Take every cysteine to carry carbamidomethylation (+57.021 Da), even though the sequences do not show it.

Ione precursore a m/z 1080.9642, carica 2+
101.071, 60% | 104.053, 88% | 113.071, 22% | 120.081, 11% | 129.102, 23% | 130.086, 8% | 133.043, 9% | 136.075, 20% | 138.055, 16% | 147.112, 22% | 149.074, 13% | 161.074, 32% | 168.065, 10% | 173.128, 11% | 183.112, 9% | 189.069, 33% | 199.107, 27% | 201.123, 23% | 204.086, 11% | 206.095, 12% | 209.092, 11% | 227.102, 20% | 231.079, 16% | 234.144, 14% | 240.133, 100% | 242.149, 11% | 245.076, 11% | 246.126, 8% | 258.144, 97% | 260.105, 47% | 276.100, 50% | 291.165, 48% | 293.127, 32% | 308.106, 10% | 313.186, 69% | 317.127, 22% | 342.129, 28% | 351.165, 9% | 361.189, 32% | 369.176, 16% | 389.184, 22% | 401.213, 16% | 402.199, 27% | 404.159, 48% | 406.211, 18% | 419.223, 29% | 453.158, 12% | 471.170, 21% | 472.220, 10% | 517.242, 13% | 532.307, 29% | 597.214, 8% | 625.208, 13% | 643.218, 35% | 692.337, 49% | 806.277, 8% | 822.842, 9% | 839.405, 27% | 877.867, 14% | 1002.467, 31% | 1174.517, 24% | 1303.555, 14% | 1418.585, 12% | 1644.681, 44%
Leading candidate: ISGMQPEDEGDYFCLQGSK (99%)
Modifications: only the fixed ones
Formula: C91H137N23O34S2
Precursor error: -0.1 ppm
Bonds covered: 15 of 18
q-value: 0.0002
Measured neutral mass: 2159.914 Da
Order not shown by the fragments: I1-S2, P6-E7, G10-D11
Peak labels: 101.071 -> immonium Q | 104.053 -> immonium M | 120.081 -> immonium F | 129.102 -> y1-H2O | 130.086 -> y1-NH3 | 133.043 -> immonium C(cam) | 136.075 -> immonium Y | 147.112 -> y1 | 161.074 -> int(GM-CO) | 173.128 -> a2 | 183.112 -> b2-H2O | 189.069 -> int(GM) | 199.107 -> int(PE-CO) | 201.123 -> b2 | 209.092 -> int(PE-H2O) | 227.102 -> int(PE) | 234.144 -> y2 | 240.133 -> b3-H2O | 242.149 -> int(LQ) | 245.076 -> int(ED) | 258.144 -> b3 | 260.105 -> int(MQ) | 276.100 -> int(SGM) | 291.165 -> y3 | 308.106 -> int(FC) | 317.127 -> int(GMQ) | 342.129 -> int(PED) | 361.189 -> a4 | 389.184 -> b4 | 401.213 -> y4-H2O | 402.199 -> y4-NH3 | 404.159 -> int(SGMQ) | 419.223 -> y4 | 471.170 -> int(YFC) | 517.242 -> b5 | 532.307 -> y5 | 643.218 -> int(PEDEGD) | 692.337 -> y6 | 822.842 -> y14^2+ | 839.405 -> y7 | 877.867 -> y15-H2O^2+ | 1002.467 -> y8 | 1174.517 -> y10 | 1303.555 -> y11 | 1418.585 -> y12 | 1644.681 -> y14

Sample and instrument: The sample was prepared from Rattus norvegicus. The sample: method: nanoLC-MS/MS, data-dependent acquisition, label-free. Digest: trypsin.